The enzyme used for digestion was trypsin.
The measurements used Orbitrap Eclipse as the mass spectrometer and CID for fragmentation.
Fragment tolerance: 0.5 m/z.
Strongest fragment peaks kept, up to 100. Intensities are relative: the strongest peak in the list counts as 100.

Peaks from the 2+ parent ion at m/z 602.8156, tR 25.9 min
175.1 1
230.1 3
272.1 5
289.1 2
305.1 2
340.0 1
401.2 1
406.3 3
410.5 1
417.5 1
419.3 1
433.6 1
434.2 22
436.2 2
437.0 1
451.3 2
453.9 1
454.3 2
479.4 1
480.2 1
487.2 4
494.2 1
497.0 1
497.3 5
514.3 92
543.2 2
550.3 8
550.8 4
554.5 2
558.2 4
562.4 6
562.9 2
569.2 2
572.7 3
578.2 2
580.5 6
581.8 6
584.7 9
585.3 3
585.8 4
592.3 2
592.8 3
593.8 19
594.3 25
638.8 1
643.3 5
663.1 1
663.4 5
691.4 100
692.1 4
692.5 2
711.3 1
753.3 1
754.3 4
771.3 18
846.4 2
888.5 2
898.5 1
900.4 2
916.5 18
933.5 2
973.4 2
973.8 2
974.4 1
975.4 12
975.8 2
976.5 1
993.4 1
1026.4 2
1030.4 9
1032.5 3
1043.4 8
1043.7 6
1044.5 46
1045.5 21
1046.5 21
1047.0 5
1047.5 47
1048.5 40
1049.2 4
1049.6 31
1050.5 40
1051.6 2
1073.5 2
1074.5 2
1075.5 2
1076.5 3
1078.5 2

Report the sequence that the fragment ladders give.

The 2+ precursor ion, m/z 602.8156, has neutral mass 1203.617 Da.

The y ions, taken from the C-terminus, build up from water plus a proton (19.018):
y? 289.1: +270.1 = possibly N + R (order not shown)
y? 514.3: +225.2 = possibly P + Q (order not shown)
y? 643.3: +129.0 = E
y? 771.3: +128.0 = Q
Last y ion to MH+: 433.3 = E with the terminal +304.21

b-ion ladder, read starting at the N-terminus, from a single proton (1.007):
b1 434.2: +433.2 = E with the terminal +304.21
b2 562.4: +128.2 = Q
b3 691.4: +129.0 = E
b5 916.5: +225.1 = possibly P + Q (order not shown)
b? 1030.4: +113.9 = a mass that would fit N, or G + G
Last b ion to MH+ minus water: 156.2 = R

Putting the steps together: (tmtpro)-EQE<gap 225.1><gap 113.9>R. This is not a full sequence.

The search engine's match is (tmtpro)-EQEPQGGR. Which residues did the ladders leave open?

PQ accounts for the 225.1 gap (calc. 225.111).
GG accounts for the 113.9 gap (calc. 114.043).
The peptide's calculated mass is 1203.617 Da.

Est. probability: 99%
Fragment annotation:
m/z 272.1: y_3-NH3
m/z 289.1: y_3
m/z 406.3: a_1
m/z 434.2: b_1
m/z 497.3: y_5-NH3
m/z 514.3: y_5
m/z 562.4: b_2
m/z 593.8: precursor-H2O^2+
m/z 643.3: y_6
m/z 663.4: a_3
m/z 691.4: b_3
m/z 754.3: y_7-NH3
m/z 771.3: y_7
m/z 916.5: b_5
m/z 1030.4: b_7